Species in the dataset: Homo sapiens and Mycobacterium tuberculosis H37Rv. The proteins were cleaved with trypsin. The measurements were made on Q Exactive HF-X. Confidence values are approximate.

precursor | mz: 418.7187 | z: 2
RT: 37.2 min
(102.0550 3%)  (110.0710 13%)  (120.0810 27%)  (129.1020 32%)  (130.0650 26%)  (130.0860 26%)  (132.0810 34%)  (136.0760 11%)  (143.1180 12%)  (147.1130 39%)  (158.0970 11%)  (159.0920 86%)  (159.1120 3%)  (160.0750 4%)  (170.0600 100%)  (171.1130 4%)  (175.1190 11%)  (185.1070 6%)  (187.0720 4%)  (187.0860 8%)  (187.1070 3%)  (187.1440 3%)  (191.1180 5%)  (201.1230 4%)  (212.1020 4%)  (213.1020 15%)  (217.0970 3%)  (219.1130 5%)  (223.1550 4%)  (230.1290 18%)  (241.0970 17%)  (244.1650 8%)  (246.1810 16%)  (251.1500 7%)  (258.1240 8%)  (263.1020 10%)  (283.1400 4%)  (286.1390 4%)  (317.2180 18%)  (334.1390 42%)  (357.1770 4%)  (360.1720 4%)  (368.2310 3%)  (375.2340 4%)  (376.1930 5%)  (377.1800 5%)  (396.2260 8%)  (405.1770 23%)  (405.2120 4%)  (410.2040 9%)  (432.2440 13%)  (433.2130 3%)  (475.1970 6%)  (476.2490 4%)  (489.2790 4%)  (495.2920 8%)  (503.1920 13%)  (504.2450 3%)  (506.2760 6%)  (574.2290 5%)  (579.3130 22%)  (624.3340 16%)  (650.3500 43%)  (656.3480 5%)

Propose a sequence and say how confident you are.
WAFDAVK, 99%

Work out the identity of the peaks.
{"imm. F": 120.0810, "y1-H2O": 129.1020, "y1-NH3": 130.0860, "y1": 147.1130, "imm. W": 159.0920, "a2": 230.1290, "y2": 246.1810, "b2": 258.1240, "int DAV": 286.1390, "y3": 317.2180, "int AFD": 334.1390, "int AFDA": 405.1770, "parent-NH3 2+": 410.2040, "y4": 432.2440, "y5": 579.3130, "y6": 650.3500}

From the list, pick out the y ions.
y1, y2, y3, y4, y5 and y6.

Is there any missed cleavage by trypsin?
There are none.

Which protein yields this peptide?
Protein AMBP (AMBP, P02760, Homo sapiens), residues 303 to 309.